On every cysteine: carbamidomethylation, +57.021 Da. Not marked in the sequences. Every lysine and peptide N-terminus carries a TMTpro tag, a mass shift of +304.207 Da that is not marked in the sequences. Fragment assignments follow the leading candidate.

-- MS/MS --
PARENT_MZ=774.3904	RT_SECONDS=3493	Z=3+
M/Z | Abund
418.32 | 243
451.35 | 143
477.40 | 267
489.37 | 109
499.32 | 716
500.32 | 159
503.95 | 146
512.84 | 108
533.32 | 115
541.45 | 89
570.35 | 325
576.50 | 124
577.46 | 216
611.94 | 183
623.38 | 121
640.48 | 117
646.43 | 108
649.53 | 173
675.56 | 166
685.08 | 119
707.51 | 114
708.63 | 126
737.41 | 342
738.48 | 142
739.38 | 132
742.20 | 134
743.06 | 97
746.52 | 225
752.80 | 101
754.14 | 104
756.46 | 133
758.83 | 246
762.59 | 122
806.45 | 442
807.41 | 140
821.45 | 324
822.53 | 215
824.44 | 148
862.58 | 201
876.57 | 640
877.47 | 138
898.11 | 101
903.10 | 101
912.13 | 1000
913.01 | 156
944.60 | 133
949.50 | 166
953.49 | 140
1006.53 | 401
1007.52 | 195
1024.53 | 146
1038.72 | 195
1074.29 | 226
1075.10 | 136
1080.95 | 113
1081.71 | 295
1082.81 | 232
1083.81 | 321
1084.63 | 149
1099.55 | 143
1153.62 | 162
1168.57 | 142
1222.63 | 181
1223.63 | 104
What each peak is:
499.32	y5
500.32	y5 isotope
503.95	y12^2
570.35	y6
577.46	y13^2
623.38	b3
649.53	y15^2 or b11-H2O^2
685.08	y16^2
707.51	y7
737.41	b5
738.48	b5 isotope
806.45	b6
807.41	b6 isotope
821.45	y9
822.53	y9 isotope
876.57	b17^2
903.10	b18-H2O^2
912.13	b18^2
949.50	y11
953.49	b7
1006.53	y12
1024.53	b8
1038.72	b21^2
1074.29	b22^2
1153.62	y13
1168.57	b10
Match: GNFGGS(-h2o)FAGSFGGAGGHAPGVAR (0.85); alternatively other (0.15)
Mods: dehydration on S6
Elemental formula: C97[13C]7H150N30[15N]2O29
Theoretical neutral mass: 2320.1422 Da
Error: +3.1 ppm
Intensity explained: 54%
Bonds covered: 14 of 22
Source protein: Heterogeneous nuclear ribonucleoprotein M (HNRNPM, P52272)
Position in protein: 628-650
Organism: Homo sapiens

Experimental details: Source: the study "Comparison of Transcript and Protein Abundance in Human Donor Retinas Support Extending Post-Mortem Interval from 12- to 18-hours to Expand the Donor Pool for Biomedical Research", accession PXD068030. The sample analysed here came from Homo sapiens. Sample conditions: material: retina (macular punch inferior to fovea); mixed in multiplex: post-mortem interval 12 h and 18 h, 7 donors; fraction: high pH fraction 30% acetonitrile. Proteolysis was carried out with trypsin. Acquired on Orbitrap Eclipse with CID. Fragments were measured at unit resolution, so match them within 0.5 m/z.